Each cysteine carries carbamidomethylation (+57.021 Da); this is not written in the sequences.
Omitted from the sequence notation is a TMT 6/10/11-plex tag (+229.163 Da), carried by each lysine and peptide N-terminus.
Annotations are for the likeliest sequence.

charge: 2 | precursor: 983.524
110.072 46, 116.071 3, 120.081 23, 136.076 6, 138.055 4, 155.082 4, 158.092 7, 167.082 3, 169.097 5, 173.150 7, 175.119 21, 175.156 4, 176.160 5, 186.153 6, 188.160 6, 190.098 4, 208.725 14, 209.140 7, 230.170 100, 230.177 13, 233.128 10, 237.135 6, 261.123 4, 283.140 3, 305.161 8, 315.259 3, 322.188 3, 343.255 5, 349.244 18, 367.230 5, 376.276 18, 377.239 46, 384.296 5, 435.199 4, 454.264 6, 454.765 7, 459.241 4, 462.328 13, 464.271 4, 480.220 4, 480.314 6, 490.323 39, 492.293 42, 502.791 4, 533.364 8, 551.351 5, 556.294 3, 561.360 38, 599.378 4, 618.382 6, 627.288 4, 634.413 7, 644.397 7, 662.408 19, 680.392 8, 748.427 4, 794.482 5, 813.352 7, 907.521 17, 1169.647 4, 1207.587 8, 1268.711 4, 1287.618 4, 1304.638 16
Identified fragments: y1 +R (175.119) | y2 +F (322.188) | y4 +AV (492.293) | y11 (1207.587) | y12 +P (1304.638) | b1 +F (377.239) | b2 +L (490.323) | b3 +A (561.360) | b4 +T (662.408) | y1-NH3 (158.092) | y2-NH3 (305.161) | y12-NH3 (1287.618) | b4-H2O (644.397) | a1 (349.244) | a2 (462.328) | a3 (533.364) | a4 (634.413) | internal-PPNGN (480.220) | internal-PPNGNF (627.288) | immonium F (120.081) | cleaved tag (230.170)
Plausible peptides: {"FLATPPNGNFADAVFR": "99%"}
Elemental formula: C89[13C]4H137N22[15N]O24
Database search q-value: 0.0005
Protein match: DnaJ homolog subfamily C member 13 (DNAJC13, O75165)
Residues: 361-376
Protein's organism: Homo sapiens
Precursor neutral mass: 1965.033 Da
Order not shown by the fragments: P6-D12, A13-V14

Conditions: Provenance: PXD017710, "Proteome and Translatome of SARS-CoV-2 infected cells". The sample material stems from Homo sapiens. Experimental condition: run type: fraction series; material: cells; fraction: 7. Protease for the digest: trypsin. MS instrument: Q Exactive HF | fragmentation: HCD.